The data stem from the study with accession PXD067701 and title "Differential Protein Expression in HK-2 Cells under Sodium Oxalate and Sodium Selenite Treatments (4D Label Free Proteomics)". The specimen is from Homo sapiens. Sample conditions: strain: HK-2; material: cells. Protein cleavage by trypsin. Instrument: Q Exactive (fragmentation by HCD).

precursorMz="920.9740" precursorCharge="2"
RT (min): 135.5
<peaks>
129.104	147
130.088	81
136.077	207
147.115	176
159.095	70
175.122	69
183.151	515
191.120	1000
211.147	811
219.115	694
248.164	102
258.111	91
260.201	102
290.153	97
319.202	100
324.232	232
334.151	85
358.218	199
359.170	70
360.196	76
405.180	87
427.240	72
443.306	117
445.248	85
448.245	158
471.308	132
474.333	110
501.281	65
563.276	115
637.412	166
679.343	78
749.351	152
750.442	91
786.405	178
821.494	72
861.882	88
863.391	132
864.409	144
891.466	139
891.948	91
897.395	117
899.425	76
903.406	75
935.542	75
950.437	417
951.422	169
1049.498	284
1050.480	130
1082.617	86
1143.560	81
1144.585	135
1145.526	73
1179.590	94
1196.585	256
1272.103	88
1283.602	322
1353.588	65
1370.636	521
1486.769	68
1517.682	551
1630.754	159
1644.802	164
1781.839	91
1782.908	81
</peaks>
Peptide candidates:
1. LPIFSSFVSNWDEATK (confident, 99%)
Modified residues: none
Formula: C86H125N19O26
Monoisotopic mass: 1839.9043 Da
Explained intensity: 53%
Backbone bonds with an ion: 15 of 15
Source protein: Ribosomal L1 domain-containing protein 1 (RSL1D1, O76021)
Protein positions: 261-276
Taxon: Homo sapiens
Neutral mass: 1839.933 Da
Specificity: one end was not made by the enzyme
Peak labels:
  147.12 y1 +K
  248.16 y2 +T
  319.20 y3 +A
  448.25 y4 +E
  563.28 y5 +D
  749.35 y6 +W
  863.39 y7 +N
  950.44 y8 +S
  1049.50 y9 +V
  1196.59 y10 +F
  1283.60 y11 +S
  1370.64 y12 +S
  1517.68 y13 +F
  1630.75 y14 +I
  864.41 y15^2 +P
  211.15 b2 +LP
  324.23 b3 +I
  471.31 b4 +F
  129.10 y1-H2O
  130.09 y1-NH3
  1353.59 y12-NH3
  183.15 a2
  443.31 a4
  358.22 int. PIF
  445.25 int. PIFS
  159.10 immonium W